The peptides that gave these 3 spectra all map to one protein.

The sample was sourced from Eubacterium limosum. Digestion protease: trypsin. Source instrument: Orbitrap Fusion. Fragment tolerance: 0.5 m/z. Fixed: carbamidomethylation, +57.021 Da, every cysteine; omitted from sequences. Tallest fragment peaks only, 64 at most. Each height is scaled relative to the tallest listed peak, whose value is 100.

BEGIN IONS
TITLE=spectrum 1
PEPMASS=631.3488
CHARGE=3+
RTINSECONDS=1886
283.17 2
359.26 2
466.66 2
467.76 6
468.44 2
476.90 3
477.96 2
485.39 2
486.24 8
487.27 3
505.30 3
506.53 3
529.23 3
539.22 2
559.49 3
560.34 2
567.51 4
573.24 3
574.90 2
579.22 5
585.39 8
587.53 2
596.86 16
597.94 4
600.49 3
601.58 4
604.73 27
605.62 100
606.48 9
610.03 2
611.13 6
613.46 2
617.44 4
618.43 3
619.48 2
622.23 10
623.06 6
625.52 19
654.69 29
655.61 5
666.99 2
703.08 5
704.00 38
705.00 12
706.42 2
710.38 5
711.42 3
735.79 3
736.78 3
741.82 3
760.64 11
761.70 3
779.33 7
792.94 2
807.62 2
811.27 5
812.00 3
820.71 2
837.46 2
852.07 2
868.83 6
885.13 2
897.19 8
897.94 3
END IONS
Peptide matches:
1. VGDTLVGQIGEIHPMVVK, probability 99%
Fragment annotation:
ion	m/z
y13++	704.00
y12++	654.69
precursor-H2O+++	625.52
y14++	760.64
b5+	486.24
b6+	585.39
y6+	710.38
b5+ isotope	487.27
y9++	505.30
y5+	573.24

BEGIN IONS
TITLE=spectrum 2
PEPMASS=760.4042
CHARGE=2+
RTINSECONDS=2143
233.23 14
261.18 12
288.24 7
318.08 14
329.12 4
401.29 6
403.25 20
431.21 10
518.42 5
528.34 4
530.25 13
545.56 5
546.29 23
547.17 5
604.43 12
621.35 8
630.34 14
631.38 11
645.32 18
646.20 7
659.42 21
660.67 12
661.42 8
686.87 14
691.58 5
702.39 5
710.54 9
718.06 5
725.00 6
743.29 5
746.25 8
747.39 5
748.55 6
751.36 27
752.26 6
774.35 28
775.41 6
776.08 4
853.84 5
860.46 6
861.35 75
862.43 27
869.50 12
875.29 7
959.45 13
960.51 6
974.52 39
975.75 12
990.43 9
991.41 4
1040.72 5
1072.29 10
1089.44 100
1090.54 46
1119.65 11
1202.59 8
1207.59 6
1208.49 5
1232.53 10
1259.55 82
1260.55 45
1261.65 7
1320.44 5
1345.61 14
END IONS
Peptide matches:
1. FIGIDLSEDEIIR, probability 99%
Fragment annotation:
ion	m/z
y9+	1089.44
y11+	1259.55
y7+	861.35
y9+ isotope	1090.54
y11+ isotope	1260.55
y8+	974.52
y6+	774.35
precursor-H2O++	751.36
y7+ isotope	862.43
b5+	546.29
b6+	659.42
a4+	403.25
y5+	645.32
y11++	630.34
y12++	686.87
a2+	233.23
b3+	318.08
b12+	1345.61
y4+	530.25
b2+	261.18
b4+	431.21
b11+	1232.53
b9+	990.43
b7+	746.25
y10+	1202.59
y11-H2O++	621.35
b8+	875.29
y5+ isotope	646.20
y2+	288.24
y6+ isotope	775.41
y3+	401.29
b5+ isotope	547.17
b5-H2O+	528.34
b9+ isotope	991.41

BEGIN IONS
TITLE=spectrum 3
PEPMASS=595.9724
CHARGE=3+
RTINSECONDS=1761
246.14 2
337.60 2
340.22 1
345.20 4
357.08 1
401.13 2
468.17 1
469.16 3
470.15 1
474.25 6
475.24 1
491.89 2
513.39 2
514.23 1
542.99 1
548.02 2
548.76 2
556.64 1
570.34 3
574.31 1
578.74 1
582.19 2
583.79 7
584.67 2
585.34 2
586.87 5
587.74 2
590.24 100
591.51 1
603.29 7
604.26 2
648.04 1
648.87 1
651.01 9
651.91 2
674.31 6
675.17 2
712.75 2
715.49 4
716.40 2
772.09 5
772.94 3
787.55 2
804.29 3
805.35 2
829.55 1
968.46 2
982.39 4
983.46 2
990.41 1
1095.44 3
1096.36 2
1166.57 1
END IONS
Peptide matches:
1. QDLEIREDLAEEVAR, probability 99%
Fragment annotation:
ion	m/z
precursor-H2O+++	590.24
y11++	651.01
y5+	603.29
y6+	674.31
y4+	474.25
y13++	772.09
b8-NH3+	982.39
y12++	715.49
y3+	345.20
b4-NH3+	469.16
b5-NH3+	582.19
y6+ isotope	675.17
y7+	787.55
y5+ isotope	604.26
b8-NH3+ isotope	983.46
y4+ isotope	475.24
b4-NH3+ isotope	470.15

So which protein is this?
Phenylalanine--tRNA ligase beta subunit (pheT, A0AAC9W4F7).

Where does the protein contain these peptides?
FIGIDLSEDEIIR (423-435), QDLEIREDLAEEVAR (461-475), VGDTLVGQIGEIHPMVVK (651-668).

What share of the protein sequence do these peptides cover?
In residues: 46 of 794, or 6%.